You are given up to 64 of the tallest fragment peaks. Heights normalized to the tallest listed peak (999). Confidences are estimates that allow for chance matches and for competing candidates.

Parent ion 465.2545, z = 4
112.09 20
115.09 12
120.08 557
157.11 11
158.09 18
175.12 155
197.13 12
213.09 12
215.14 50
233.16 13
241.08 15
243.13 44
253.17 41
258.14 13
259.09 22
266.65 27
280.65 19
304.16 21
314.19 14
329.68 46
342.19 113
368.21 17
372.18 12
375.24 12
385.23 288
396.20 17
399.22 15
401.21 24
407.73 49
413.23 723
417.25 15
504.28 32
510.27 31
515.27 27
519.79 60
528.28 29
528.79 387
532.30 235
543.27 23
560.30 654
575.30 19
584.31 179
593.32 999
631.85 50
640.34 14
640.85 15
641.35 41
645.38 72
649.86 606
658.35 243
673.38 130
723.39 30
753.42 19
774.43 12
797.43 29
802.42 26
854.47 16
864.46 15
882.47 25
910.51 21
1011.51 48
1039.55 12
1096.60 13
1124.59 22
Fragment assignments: y1 = 175.12; y2 = 304.16; y3 = 417.25; y4 = 504.28; y6 = 658.35; y6^2 = 329.68; y7^2 = 407.73; y9^2 = 528.79; y10^2 = 593.32; y11^2 = 649.86; y12^2 = 723.39; b3 = 342.19; b4 = 413.23; b5 = 560.30; b5^2 = 280.65; b6 = 673.38; b7 = 802.42; y1-H2O = 157.11; y1-NH3 = 158.09; y6-H2O = 640.34; y7-NH3 = 797.43; y8-NH3 = 910.51; y9-NH3 = 1039.55; y9-H2O^2 = 519.79; y10-H2O^2 = 584.31; y11-NH3^2 = 641.35; b4-NH3 = 396.20; b5-NH3 = 543.27; a3 = 314.19; a4 = 385.23; a5 = 532.30; a6 = 645.38; a7 = 774.43; int(LE-CO) = 215.14; int(EE-H2O) = 241.08; int(LE) = 243.13; int(EE) = 259.09; int(LEE) = 372.18; int(EELR) = 528.28; R-NH3 immonium = 112.09; F immonium = 120.08
Match: RANAFLEELRPGSLER (99%)
PTMs: none | Calculated monoisotopic mass: 1856.9857 Da | Mass error: +1.7 ppm | Backbone bonds with an ion: 11 of 15 | Stretches of unproven order: R1-N3, E8-L9, P11-G12

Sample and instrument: organism=Homo sapiens. The digesting enzyme was trypsin. Fragmented by HCD.